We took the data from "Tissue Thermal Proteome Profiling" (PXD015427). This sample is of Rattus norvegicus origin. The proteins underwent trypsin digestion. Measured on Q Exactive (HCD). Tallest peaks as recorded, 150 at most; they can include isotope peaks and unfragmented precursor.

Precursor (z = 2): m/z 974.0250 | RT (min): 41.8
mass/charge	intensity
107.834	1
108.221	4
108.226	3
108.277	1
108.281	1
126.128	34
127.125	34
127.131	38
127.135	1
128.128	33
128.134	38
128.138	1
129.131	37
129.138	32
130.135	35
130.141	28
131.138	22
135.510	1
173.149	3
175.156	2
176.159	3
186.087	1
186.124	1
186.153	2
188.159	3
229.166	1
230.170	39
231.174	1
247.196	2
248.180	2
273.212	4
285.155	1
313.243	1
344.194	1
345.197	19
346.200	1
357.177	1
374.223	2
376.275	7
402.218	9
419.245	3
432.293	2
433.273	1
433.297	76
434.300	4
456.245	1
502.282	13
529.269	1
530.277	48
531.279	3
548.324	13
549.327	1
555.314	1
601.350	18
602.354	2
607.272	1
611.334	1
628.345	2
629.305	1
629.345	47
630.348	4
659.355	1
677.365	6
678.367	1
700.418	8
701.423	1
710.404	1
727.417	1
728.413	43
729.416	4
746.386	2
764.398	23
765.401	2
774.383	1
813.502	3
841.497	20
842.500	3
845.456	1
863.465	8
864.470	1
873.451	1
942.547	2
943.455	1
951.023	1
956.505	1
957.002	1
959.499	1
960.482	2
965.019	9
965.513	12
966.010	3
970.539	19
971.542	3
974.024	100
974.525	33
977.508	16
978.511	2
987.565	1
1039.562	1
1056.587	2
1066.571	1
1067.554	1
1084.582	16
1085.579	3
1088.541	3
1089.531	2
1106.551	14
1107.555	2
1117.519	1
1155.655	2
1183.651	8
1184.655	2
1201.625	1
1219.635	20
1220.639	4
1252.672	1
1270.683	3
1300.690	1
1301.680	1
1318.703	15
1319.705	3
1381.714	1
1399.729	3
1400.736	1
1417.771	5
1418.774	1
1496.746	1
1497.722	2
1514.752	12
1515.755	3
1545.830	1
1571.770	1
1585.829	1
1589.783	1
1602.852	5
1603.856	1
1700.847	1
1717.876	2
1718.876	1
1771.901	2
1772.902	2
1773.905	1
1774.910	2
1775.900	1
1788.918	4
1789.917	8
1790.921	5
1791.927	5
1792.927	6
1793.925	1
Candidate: (tmt)-DGQVVLENVSEDGK(tmt) (99%)
Molecular formula: C77[13C]8H141N19[15N]2O30 | Precursor mass error: -0.4 ppm | Intensity explained: 92% | Taxon: Rattus norvegicus | Order not shown by the fragments: none
Ion assignments: 376.275 -> y1+, 433.297 -> y2+, 548.324 -> y3+, 677.365 -> y4+, 764.398 -> y5+, 863.465 -> y6+, 977.508 -> y7+, 1106.551 -> y8+, 1219.635 -> y9+, 1318.703 -> y10+, 1417.771 -> y11+, 1545.830 -> y12+, 1602.852 -> y13+, 345.197 -> b1+, 402.218 -> b2+, 530.277 -> b3+, 629.345 -> b4+, 728.413 -> b5+, 841.497 -> b6+, 970.539 -> b7+, 1084.582 -> b8+, 1183.651 -> b9+, 1270.683 -> b10+, 1399.729 -> b11+, 1514.752 -> b12+, 1571.770 -> b13+, 659.355 -> y4-H2O+, 746.386 -> y5-H2O+, 845.456 -> y6-H2O+, 959.499 -> y7-H2O+, 960.482 -> y7-NH3+, 1088.541 -> y8-H2O+, 1089.531 -> y8-NH3+, 1201.625 -> y9-H2O+, 1300.690 -> y10-H2O+, 1585.829 -> y13-NH3+, 611.334 -> b4-H2O+, 710.404 -> b5-H2O+, 1066.571 -> b8-H2O+, 1067.554 -> b8-NH3+, 1252.672 -> b10-H2O+, 1381.714 -> b11-H2O+, 1496.746 -> b12-H2O+, 1497.722 -> b12-NH3+, 374.223 -> a2+, 502.282 -> a3+, 601.350 -> a4+, 700.418 -> a5+, 813.502 -> a6+, 942.547 -> a7+, 1056.587 -> a8+, 1155.655 -> a9+, 965.019 -> precursor-H2O++, 974.024 -> precursor++, 186.087 -> int(GQ), 285.155 -> int(GQV), 357.177 -> int(LEN), 456.245 -> int(VLEN), 230.170 -> whole tag, 126.128 -> reporter, 127.125 -> reporter, 127.131 -> reporter, 127.135 -> reporter, 128.128 -> reporter, 128.134 -> reporter, 128.138 -> reporter, 129.131 -> reporter, 129.138 -> reporter, 130.135 -> reporter, 130.141 -> reporter, 131.138 -> reporter, 231.174 -> whole tag iso1, 346.200 -> b1+ iso1, 434.300 -> y2+ iso1, 531.279 -> b3+ iso1, 549.327 -> y3+ iso1, 602.354 -> a4+ iso1, 630.348 -> b4+ iso1, 678.367 -> y4+ iso1, 701.423 -> a5+ iso1, 729.416 -> b5+ iso1, 765.401 -> y5+ iso1, 842.500 -> b6+ iso1, 864.470 -> y6+ iso1, 965.513 -> precursor-H2O++ iso1, 966.010 -> precursor-H2O++ iso2, 971.542 -> b7+ iso1, 974.525 -> precursor++ iso1, 978.511 -> y7+ iso1, 1085.579 -> b8+ iso1, 1107.555 -> y8+ iso1, 1184.655 -> b9+ iso1, 1220.639 -> y9+ iso1, 1319.705 -> y10+ iso1, 1400.736 -> b11+ iso1, 1418.774 -> y11+ iso1, 1515.755 -> b12+ iso1, 1603.856 -> y13+ iso1